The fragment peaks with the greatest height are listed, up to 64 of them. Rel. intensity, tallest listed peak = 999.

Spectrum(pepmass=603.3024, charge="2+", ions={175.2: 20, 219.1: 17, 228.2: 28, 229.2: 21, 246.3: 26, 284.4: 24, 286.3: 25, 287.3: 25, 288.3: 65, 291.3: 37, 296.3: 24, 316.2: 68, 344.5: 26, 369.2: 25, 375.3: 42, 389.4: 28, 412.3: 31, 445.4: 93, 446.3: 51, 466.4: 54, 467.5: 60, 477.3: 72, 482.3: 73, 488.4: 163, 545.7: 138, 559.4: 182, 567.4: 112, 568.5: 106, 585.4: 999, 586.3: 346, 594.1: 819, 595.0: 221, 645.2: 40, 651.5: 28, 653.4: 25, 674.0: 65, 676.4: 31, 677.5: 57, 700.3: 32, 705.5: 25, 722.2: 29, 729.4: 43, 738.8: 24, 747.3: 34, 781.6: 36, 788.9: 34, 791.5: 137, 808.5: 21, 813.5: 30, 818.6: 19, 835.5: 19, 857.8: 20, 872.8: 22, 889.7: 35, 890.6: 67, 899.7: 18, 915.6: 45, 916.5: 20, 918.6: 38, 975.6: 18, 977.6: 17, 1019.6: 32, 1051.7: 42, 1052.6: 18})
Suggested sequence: DAEVNAEADK[+8.0142]K[+8.0142]
P(correct): 99%
Alternative assignments: none found
Molecular formula: C36[13C]12H80N10[15N]4O21 | Precursor error: -0.3 ppm | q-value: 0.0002 | Source protein: Chaperone protein DnaK (dnaK, A6QHC3) | Residues: 488-498 | Taxon: Staphylococcus aureus | Neutral mass: 1204.590 Da | Stretches of unproven order: A6-E7, A8-D9
Assigned peaks: a3 at 288.3, y2 at 291.3, b3 at 316.2, y3-NH3 at 389.4, y10^2+ at 545.7, precursor-H2O^2+ at 594.1, y6 at 677.5, b7 at 729.4, y7 at 791.5, y8 at 890.6, b9 at 915.6, b9 13C at 916.5, y9 at 1019.6, b10 at 1051.7, b10 13C at 1052.6

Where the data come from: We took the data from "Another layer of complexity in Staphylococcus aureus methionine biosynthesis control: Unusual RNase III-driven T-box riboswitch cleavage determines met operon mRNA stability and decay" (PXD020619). The sample is from Staphylococcus aureus subsp. aureus str. Newman. Proteolysis was carried out with trypsin. Fragment tolerance: 0.5 m/z.